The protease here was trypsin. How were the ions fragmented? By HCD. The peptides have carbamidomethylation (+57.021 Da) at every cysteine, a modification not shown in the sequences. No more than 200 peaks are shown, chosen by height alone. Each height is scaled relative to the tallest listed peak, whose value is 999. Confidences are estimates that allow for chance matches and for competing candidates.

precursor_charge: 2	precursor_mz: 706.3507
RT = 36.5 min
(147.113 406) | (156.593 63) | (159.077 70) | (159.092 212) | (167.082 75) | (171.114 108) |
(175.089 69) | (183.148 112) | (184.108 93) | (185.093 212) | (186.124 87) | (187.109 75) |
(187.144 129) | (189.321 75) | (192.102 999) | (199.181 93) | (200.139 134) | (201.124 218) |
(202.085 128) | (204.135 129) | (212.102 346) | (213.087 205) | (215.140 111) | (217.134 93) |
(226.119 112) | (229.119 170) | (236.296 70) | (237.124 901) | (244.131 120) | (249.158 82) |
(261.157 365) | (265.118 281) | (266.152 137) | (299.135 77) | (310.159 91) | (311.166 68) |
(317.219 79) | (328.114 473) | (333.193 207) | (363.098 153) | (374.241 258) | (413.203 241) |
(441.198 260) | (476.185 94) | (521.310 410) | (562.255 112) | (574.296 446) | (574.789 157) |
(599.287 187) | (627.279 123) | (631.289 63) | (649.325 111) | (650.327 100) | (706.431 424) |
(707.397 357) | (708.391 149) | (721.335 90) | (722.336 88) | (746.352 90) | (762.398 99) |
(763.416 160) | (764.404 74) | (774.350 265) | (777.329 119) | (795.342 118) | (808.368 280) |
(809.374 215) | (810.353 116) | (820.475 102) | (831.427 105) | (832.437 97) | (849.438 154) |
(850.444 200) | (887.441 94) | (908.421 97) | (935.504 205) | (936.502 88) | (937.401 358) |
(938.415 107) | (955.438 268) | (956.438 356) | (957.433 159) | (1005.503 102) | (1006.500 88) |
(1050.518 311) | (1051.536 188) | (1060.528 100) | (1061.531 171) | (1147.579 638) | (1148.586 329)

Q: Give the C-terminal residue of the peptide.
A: K (lysine).

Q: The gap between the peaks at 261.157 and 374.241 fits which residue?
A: The gap equals 113.084 and corresponds to leucine or isoleucine (L/I), which has a residue mass of 113.084.

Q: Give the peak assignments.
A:
y1 +K	147.113
y2 +N	261.157
y3 +L	374.241
y4 +F	521.310
y6 +IW	820.475
y7 +D	935.504
y8 +D	1050.518
y9 +P	1147.579
y9++	574.296
b2 +YT	265.118
y2-NH3	244.131
a2	237.124
internal-PDD	328.114
internal-PDDI	441.198
internal-PDDIW	627.279
internal-PDDIWF	774.350
W immonium	159.092
y7 iso1	936.502
y9 iso1	1148.586

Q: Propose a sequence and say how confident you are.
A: YTPDDIWFLNK, near certain, 99%
Apparently also in the isolation window: KYEEVISPNVFSCDLWK [z=3] - y2 333.193, b5 649.325, y5 721.335, y6 808.368, b7 849.438, y7 955.438, b9 1060.528